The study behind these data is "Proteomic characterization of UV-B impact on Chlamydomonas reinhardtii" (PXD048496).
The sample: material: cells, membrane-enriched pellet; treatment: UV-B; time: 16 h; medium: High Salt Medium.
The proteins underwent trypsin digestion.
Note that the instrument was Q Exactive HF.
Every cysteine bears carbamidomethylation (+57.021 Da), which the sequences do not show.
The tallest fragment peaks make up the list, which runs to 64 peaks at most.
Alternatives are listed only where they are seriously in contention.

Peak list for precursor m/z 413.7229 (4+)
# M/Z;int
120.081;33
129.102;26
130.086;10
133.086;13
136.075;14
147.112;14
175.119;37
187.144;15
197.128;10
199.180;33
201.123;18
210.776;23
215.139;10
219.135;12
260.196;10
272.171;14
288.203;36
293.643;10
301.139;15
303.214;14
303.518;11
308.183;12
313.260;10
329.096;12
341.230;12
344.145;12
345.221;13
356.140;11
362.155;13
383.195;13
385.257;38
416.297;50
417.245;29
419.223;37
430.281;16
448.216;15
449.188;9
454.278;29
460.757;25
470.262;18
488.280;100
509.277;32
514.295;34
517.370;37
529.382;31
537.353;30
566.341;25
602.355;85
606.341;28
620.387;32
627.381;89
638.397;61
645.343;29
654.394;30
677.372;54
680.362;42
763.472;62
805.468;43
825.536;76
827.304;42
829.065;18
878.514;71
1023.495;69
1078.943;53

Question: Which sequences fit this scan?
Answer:
1. MSHHPALDSFLLKR [0.99]

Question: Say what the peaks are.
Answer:
mz,ion
120.081,imm(F)
175.119,y1
303.214,y2
356.140,b3
416.297,y3
529.382,y4
763.472,y6
878.514,y7